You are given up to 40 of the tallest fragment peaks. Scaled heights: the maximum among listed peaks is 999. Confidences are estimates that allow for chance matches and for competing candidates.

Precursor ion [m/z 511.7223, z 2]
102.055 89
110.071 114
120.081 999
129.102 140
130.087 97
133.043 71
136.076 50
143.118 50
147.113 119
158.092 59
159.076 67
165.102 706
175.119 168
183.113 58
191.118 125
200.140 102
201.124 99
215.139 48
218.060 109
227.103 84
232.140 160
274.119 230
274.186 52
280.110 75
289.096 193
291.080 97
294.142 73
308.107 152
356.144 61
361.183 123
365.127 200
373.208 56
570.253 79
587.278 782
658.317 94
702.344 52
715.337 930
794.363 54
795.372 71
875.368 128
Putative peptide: FC(+57.02)GAPEEGR
Match probability: 0.99
PTMs: carbamidomethylation on C2 | Mass error: +1.3 ppm | Bond coverage: 7 of 8 | Precursor neutral mass: 1021.430 Da | Stretches of unproven order: P5-E6
Annotation: 175.119 (y1); 232.140 (y2); 361.183 (y3); 587.278 (y5); 294.142 (y5++); 658.317 (y6); 715.337 (y7); 875.368 (y8); 308.107 (b2); 365.127 (b3); 158.092 (y1-NH3); 570.253 (y5-NH3); 280.110 (a2); 218.060 (internal C(+57.02)G); 227.103 (internal PE); 289.096 (internal C(+57.02)GA); 356.144 (internal PEE); 102.055 (immonium E); 120.081 (immonium F); 133.043 (immonium C(cam))

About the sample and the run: The sample derives from Homo sapiens. Experimental condition: run type: fraction series; strain: MHCC97H; material: cells; health: hepatocellular carcinoma; method: Q Exactive, data-dependent LC-MS/MS. Which fragmentation method? HCD.